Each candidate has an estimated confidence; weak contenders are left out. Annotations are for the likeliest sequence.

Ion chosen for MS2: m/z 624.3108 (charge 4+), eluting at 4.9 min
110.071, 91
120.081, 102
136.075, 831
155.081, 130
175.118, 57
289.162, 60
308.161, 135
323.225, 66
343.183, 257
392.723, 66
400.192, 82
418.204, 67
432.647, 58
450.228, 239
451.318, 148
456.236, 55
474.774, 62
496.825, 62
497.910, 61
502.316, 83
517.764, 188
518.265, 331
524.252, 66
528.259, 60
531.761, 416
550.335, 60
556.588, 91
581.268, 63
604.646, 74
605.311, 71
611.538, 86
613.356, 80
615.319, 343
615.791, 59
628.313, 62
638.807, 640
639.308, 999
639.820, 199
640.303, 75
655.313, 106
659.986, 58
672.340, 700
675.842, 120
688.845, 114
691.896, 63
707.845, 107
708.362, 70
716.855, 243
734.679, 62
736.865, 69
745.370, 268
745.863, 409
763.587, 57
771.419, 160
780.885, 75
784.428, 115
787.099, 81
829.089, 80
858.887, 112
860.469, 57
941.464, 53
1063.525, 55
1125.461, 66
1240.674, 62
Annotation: 175.118 -> y1; 289.162 -> y2; 518.265 -> y4; 615.319 -> y5; 308.161 -> y5^2+; 672.340 -> y6; 771.419 -> y7; 343.183 -> b3^2+; 784.428 -> b4; 392.723 -> b4^2+; 450.228 -> b5^2+; 531.761 -> b6^2+; 638.807 -> b8^2+; 716.855 -> b10^2+; 745.370 -> b11^2+; 780.885 -> b12^2+; 400.192 -> y3-NH3; 655.313 -> y6-NH3; 708.362 -> y14-NH3^2+; 707.845 -> b10-H2O^2+; 736.865 -> b11-NH3^2+; 155.081 -> GP internal; 110.071 -> Imm-H; 136.075 -> Imm-Y; 639.308 -> b8^2+ isotope
Leading candidate: (tmtpro)-NEHVDYVDVGGAYVGPTQNR (near certain)
Mods: a TMTpro tag on the N-terminus
Elemental formula: C102[13C]7H165N29[15N]2O36
Mass error: -2.7 ppm
Explained intensity: 66%
Cleavages seen: 14 of 19
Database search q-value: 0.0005
Protein's organism: Homo sapiens
Precursor neutral mass: 2493.214 Da
Order not fixed by the main ion series: N1-H3, V7-D8, V9-G10, T17-Q18

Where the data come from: The sample material stems from Homo sapiens. Sample conditions: run type: fraction series; material: spinal cord tissue; extract: high-pH reversed-phase peptide fraction; fraction: 49. The protein sample was treated with trypsin for digestion. Run on Orbitrap Astral, fragmented with HCD.